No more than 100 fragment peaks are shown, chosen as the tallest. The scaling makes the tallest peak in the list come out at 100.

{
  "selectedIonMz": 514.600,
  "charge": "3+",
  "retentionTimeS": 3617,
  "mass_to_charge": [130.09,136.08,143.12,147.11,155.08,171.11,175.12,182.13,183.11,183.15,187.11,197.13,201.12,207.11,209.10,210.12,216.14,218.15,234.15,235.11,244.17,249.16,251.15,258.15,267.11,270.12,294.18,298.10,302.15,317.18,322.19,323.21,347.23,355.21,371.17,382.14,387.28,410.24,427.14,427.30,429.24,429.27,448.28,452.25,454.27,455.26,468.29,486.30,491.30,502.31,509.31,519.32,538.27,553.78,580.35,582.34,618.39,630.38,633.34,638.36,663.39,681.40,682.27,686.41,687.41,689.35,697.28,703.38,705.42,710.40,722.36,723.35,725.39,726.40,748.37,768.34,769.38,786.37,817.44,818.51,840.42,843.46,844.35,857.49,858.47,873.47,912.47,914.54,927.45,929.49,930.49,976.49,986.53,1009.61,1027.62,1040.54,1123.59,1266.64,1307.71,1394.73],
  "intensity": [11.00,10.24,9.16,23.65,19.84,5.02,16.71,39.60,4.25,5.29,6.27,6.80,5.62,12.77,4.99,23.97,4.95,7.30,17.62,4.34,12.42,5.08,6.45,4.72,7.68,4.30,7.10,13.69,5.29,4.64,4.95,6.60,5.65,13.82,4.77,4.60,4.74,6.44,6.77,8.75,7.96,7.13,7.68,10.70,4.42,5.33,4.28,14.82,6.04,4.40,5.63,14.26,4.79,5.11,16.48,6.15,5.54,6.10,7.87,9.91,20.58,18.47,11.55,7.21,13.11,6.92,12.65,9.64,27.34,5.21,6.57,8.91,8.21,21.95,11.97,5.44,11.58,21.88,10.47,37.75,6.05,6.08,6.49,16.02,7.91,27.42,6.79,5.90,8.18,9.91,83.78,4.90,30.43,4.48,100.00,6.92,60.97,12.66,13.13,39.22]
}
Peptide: FSALHEFQNLHAK
Posterior probability: 99%
Modifications: none | Chemical formula: C71H104N20O19 | Matched intensity: 22% | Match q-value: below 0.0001 | Precursor neutral mass: 1540.778 Da | Order not shown by the fragments: A3-L4
Ion assignments: y1-NH3 130.09, y1 147.11, y2-NH3 201.12, a2 207.11, y2 218.15, b2 235.11, y3 355.21, y7^2 429.24, y4 468.29, b5-H2O 538.27, y9-NH3^2 553.78, y5 582.34, y12-NH3^2 689.35, y6 710.40, y7-NH3 840.42, y7 857.49, y8 986.53, y9 1123.59, y11 1307.71, y12 1394.73

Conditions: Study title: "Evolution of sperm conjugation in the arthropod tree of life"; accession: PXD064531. Sample conditions: organism: Cuerna striata; material: spermatostyles (pooled from several males); extract: SDS-PAGE gel slice, in-gel tryptic digest; fraction: gel slice 3. Protein cleavage by trypsin. The instrument used was Orbitrap Fusion Lumos.